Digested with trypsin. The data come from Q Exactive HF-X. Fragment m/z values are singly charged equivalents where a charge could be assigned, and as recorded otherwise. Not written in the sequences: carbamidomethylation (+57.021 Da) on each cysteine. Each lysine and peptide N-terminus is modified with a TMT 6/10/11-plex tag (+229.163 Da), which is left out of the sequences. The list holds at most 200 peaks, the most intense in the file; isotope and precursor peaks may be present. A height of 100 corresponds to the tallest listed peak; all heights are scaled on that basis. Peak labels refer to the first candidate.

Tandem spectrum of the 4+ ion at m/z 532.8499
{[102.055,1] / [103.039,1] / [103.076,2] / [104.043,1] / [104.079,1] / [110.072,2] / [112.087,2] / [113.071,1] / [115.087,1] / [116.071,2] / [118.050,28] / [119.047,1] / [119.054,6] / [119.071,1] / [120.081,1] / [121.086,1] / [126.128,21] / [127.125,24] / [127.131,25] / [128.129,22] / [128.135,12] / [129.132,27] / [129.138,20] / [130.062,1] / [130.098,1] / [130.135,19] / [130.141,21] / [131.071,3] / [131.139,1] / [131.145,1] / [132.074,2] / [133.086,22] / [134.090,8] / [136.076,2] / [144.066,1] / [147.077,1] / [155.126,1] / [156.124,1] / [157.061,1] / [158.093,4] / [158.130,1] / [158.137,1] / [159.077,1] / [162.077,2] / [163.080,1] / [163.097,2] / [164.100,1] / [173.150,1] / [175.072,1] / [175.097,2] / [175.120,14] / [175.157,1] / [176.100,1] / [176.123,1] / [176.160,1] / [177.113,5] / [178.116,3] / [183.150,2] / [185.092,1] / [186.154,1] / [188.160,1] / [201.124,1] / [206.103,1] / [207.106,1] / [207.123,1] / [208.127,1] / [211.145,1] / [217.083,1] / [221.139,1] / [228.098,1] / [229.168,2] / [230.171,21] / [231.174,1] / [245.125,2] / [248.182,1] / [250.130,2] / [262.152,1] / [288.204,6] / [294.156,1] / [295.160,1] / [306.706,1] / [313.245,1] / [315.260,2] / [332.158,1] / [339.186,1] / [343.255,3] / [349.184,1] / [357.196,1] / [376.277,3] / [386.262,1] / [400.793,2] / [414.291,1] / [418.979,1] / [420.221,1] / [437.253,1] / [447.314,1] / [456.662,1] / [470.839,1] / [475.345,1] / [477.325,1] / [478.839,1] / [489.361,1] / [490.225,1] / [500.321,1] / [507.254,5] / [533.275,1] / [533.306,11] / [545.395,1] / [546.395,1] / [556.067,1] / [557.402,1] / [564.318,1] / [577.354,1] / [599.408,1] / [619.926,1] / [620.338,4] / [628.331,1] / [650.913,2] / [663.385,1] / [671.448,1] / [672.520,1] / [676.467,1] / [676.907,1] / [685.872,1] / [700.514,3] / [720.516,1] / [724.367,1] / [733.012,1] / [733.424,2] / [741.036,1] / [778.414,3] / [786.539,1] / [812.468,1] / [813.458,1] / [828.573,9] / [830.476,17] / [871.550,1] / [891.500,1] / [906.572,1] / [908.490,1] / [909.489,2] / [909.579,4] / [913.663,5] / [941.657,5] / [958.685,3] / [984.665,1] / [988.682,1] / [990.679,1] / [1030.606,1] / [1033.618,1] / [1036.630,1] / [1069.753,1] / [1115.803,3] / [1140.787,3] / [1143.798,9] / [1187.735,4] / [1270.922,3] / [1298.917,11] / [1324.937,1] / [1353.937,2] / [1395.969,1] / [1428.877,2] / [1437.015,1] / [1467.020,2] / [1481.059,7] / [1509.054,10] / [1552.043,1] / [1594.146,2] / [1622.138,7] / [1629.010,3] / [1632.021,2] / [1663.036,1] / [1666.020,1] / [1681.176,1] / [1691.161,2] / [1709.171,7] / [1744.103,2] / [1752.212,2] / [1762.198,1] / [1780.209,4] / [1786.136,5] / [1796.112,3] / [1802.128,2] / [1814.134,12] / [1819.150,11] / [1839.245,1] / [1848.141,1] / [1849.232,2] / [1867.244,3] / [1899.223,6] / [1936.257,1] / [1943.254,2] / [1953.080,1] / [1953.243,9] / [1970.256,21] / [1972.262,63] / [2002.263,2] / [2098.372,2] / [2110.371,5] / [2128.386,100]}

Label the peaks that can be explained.
  2128.39 p
  129.13 reporter
  127.13 reporter
  127.13 reporter
  128.13 reporter
  230.17 cleaved tag
  126.13 reporter
  130.14 reporter
  129.14 reporter
  130.14 reporter
  830.48 y8
  175.12 y1
  128.14 reporter
  1298.92 b5
  1509.05 b7
  828.57 b3
  1622.14 b8
  1481.06 a7
  1709.17 b9
  507.25 y5
  1786.14 y12
  941.66 b4
  913.66 a4
  620.34 y6
  1780.21 b10
  1187.74 y9
  158.09 y1-NH3
  1270.92 a5
  700.51 b2
  1867.24 b11
  343.26 b1
  112.09 R-NH3 immonium
  315.26 a1
  1691.16 b9-H2O
  1849.23 b11-H2O
  245.13 y2-NH3
  1594.15 a8
  1752.21 a10
  1428.88 y11
  175.10 y3^2+
  733.42 y7
  650.91 y10^2+
  1762.20 b10-H2O
  231.17 cleaved tag 13C
  1681.18 a9
  420.22 y4
  332.16 y3-NH3
  672.52 a2
  1839.25 a11
  349.18 y3
  812.47 y8-H2O
  131.14 reporter
  1395.97 b6
  1936.26 b12-H2O
  131.15 reporter
  262.15 y2
  599.41 internal-KQI
  176.12 y1 13C
  490.23 y5-NH3

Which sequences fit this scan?
IKQIKPLLSASSR, 99%

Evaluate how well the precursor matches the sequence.
The error is -0.3 ppm, given a calculated m/z of 532.8501.